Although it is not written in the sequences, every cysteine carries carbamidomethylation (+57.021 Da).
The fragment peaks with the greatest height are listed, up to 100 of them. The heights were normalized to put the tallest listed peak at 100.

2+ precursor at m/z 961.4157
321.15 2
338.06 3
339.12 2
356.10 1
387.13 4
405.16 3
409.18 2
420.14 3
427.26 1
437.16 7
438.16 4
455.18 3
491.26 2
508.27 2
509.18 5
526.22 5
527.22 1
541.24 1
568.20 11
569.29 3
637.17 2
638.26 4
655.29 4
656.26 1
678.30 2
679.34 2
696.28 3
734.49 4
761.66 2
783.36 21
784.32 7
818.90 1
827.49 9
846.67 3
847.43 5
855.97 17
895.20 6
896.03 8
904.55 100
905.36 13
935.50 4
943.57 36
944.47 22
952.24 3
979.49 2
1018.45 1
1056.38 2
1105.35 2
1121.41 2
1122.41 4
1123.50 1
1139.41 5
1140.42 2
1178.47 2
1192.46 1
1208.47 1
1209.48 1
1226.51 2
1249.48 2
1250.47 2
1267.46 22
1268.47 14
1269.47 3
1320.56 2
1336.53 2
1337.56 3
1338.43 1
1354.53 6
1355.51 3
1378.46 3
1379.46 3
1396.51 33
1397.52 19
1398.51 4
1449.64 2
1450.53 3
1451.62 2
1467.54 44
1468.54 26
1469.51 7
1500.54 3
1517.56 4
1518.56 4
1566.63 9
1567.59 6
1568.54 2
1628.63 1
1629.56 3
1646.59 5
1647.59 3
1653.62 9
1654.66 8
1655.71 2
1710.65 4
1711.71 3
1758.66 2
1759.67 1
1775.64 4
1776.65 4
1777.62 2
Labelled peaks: 405.16 = y3, 568.20 = y4, 696.28 = y5, 783.36 = y6, 943.57 = y7, 1056.38 = y8, 1267.46 = y10, 1396.51 = y11, 1467.54 = y12, 1566.63 = y13, 1653.62 = y14, 827.49 = y14^2, 1710.65 = y15, 855.97 = y15^2, 904.55 = y16^2, 455.18 = b5, 526.22 = b6, 655.29 = b7, 1139.41 = b11, 1354.53 = b13, 1517.56 = b14, 1646.59 = b15, 1775.64 = b16, 387.13 = y3-H2O, 1249.48 = y10-H2O, 1378.46 = y11-H2O, 1379.46 = y11-NH3, 1450.53 = y12-NH3, 338.06 = b4-H2O, 437.16 = b5-H2O, 509.18 = b6-NH3, 637.17 = b7-H2O, 638.26 = b7-NH3, 1121.41 = b11-H2O, 1122.41 = b11-NH3, 1208.47 = b12-H2O, 1336.53 = b13-H2O, 1337.56 = b13-NH3, 1500.54 = b14-NH3, 1628.63 = b15-H2O, 1629.56 = b15-NH3, 1758.66 = b16-NH3, 527.22 = b6 M+1, 569.29 = y4 M+1, 656.26 = b7 M+1, 784.32 = y6 M+1, 944.47 = y7 M+1, 1123.50 = b11-NH3 M+1, 1140.42 = b11 M+1, 1268.47 = y10 M+1, 1338.43 = b13-NH3 M+1, 1355.51 = b13 M+1, 1397.52 = y11 M+1, 1451.62 = y12-NH3 M+1, 1468.54 = y12 M+1, 1518.56 = b14 M+1, 1567.59 = y13 M+1, 1647.59 = b15 M+1, 1654.66 = y14 M+1, 1711.71 = y15 M+1, 1759.67 = b16-NH3 M+1, 1776.65 = b16 M+1
Plausible peptides:
  NPGSVAEN[-17.0265]NLCSQYEEK	long shot, 35%
  NPGSVAENN[-17.0265]LCSQYEEK	long shot, 35%
Localization is not certain.
Measured neutral mass: 1920.817 Da

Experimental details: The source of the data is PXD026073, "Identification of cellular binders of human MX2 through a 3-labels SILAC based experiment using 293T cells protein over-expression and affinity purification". The sample comes from Homo sapiens. Conditions of this sample: strain: 293T; material: cell lysate; extract: streptavidin affinity purification. Protease for the digest: trypsin. The data come from LTQ Orbitrap Velos. Fragments were measured at unit resolution, so match them within 0.5 m/z.